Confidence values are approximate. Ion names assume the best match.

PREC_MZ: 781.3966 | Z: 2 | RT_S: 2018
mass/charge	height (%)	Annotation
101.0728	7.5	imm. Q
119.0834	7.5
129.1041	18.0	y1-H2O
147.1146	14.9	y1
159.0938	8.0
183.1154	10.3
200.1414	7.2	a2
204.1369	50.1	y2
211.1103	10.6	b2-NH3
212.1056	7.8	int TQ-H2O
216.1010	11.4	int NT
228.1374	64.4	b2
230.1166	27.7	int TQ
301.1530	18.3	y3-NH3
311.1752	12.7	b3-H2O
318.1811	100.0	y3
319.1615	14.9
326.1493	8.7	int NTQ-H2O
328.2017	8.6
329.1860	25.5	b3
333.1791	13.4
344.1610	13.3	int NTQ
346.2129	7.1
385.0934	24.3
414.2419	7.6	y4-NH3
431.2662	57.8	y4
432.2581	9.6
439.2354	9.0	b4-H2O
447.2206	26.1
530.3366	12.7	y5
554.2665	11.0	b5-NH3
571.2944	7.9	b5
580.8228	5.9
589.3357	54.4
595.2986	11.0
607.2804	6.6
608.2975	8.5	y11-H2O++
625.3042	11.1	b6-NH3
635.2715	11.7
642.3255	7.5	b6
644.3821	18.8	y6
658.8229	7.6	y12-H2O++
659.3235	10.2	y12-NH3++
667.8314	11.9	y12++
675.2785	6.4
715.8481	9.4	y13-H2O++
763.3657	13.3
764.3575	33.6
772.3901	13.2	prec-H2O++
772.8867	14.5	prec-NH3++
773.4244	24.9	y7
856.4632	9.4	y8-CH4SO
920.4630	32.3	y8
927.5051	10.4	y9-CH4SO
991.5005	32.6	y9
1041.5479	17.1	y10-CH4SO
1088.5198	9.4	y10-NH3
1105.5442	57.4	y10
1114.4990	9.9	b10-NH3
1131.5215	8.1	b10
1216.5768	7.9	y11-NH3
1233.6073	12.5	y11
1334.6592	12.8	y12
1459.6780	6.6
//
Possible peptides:
- INTQNAM[Oxidation]ENVINGK | near certain, 99%
Elemental formula: C63H108N20O24S
Calculated monoisotopic mass: 1560.7566 Da
Precursor error: +14.1 ppm
Matched intensity: 76%
Cleavages seen: 12 of 13
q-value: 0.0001
Residues whose order the peaks leave open: I1-N2

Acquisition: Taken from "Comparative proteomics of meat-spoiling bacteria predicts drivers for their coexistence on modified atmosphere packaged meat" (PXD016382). Conditions of this sample: material: bacterial cells; medium: meat simulation medium; time: exponential growth phase. For digestion, trypsin was used. Data were collected with HCD fragmentation on Q Exactive HF-X.